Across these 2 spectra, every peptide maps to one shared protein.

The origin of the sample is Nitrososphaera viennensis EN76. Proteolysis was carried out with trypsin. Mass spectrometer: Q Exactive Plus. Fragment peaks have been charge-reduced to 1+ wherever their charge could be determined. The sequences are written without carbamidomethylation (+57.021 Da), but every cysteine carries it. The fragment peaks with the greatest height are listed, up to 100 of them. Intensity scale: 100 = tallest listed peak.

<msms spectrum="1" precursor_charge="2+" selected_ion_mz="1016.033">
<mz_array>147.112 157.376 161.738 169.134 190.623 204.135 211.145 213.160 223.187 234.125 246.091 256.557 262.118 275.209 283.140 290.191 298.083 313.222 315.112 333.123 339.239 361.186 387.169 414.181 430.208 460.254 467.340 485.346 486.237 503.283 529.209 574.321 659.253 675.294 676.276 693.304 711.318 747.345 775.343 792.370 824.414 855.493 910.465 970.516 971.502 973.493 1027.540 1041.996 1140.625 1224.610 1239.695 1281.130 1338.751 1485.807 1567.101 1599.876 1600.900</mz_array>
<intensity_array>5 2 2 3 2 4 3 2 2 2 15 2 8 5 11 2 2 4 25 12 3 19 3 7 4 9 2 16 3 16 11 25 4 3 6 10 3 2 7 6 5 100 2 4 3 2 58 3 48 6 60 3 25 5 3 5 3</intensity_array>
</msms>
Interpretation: MNSVNFVVLGDPAIAGELGK
Est. probability: 99%
Fragment annotation: 147.112 -> y1, 204.135 -> y2, 213.160 -> VL internal, 234.125 -> NF-CO internal, 246.091 -> b2, 262.118 -> NF internal, 315.112 -> b3-H2O, 333.123 -> b3, 361.186 -> VNF internal, 414.181 -> b4-H2O, 460.254 -> VNFV internal, 503.283 -> y5, 529.209 -> b5-NH3, 574.321 -> y6, 675.294 -> b6-H2O, 676.276 -> b6-NH3, 693.304 -> b6, 775.343 -> b7-NH3, 792.370 -> b7, 855.493 -> y9, 970.516 -> y10, 1027.540 -> y11, 1140.625 -> y12, 1239.695 -> y13, 1338.751 -> y14, 1599.876 -> y16

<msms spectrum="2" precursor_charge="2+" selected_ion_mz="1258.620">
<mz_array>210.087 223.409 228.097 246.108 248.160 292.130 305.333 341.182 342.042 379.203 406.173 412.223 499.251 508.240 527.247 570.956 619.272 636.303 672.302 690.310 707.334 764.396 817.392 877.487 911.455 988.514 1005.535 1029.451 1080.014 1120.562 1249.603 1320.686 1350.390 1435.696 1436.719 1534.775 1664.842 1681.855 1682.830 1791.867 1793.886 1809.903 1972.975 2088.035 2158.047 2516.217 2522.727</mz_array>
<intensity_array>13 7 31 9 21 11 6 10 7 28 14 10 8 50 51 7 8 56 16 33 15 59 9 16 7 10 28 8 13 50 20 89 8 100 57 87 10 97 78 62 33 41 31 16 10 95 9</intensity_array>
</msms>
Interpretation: GTSLANYQFVDSIDQLKQEMTK
Est. probability: 99%
Fragment annotation: 228.097 -> b3-H2O, 246.108 -> b3, 248.160 -> y2, 292.130 -> YQ internal, 341.182 -> b4-H2O, 379.203 -> y3, 406.173 -> NYQ internal, 412.223 -> b5-H2O, 508.240 -> y4, 527.247 -> b6-NH3, 619.272 -> y5-NH3, 636.303 -> y5, 690.310 -> b7-NH3, 707.334 -> b7, 764.396 -> y6, 817.392 -> b8-H2O, 877.487 -> y7, 988.514 -> y8-NH3, 1005.535 -> y8, 1120.562 -> y9, 1249.603 -> prec-H2O++, 1320.686 -> y11, 1435.696 -> y12, 1534.775 -> y13, 1664.842 -> y14-NH3, 1681.855 -> y14, 1791.867 -> y15-H2O, 1809.903 -> y15, 1972.975 -> y16, 2158.047 -> y18, 2516.217 -> prec

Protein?
Putative translation elongation factor EF Tu-like protein (NVIE_000500, A0A060HF29).

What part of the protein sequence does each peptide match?
MNSVNFVVLGDPAIAGELGK (1-20), GTSLANYQFVDSIDQLKQEMTK (109-130).

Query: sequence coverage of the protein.
42 out of 310 residues (14%).